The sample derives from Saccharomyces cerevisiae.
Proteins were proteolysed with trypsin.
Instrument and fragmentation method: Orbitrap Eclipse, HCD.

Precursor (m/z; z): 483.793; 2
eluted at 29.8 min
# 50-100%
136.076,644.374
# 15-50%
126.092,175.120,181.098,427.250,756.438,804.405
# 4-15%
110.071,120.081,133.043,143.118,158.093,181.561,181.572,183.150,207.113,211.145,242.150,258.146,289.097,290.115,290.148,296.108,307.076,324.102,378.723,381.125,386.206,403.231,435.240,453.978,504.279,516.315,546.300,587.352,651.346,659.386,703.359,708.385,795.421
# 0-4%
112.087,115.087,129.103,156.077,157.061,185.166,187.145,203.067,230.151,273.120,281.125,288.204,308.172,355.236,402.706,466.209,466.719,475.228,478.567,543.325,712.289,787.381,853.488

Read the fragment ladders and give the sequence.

Precursor m/z = 483.793, charge = 2+, neutral mass = 965.571 Da.

y fragments, read from the C-terminus, starting with one water and one proton (19.018):
y1 175.120: +156.102 = R
y 546.300: +371.180 = a stretch of undetermined residues
y 659.386: +113.086 = L/I
y 756.438: +97.052 = P
y 853.488: +97.050 = P
Last y ion to whole peptide (MH+): 113.09 = L/I

Sequence with mass gaps: LPPL[371.180 Da]R. Mass does not tell L from I, so L stands for either.

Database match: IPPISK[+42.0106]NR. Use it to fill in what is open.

The gap of 371.180 is SK[+42.0106]N, calculated 371.180.
Total: 965.566 Da calculated, 965.571 Da from the precursor.

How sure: 0.98
Ion assignments: imm. R-NH3 = 112.087; imm. K(ac)-NH3 = 126.092; imm. K(ac) = 143.118; y1-NH3 = 158.093; y1 = 175.120; a2 = 183.150; b2 = 211.145; y6^2 = 378.723; y7^2 = 427.250; y4 = 546.300; y5 = 659.386; y6 = 756.438; y7 = 853.488
Likely co-fragmented peptide: YC[+57.0215]GAILDR (2+, m/z 484.24): y2 = 290.148; b2 = 324.102; b3 = 381.125; y3 = 403.231; y4 = 516.315; y5 = 587.352; y6 = 644.374; y7 = 804.405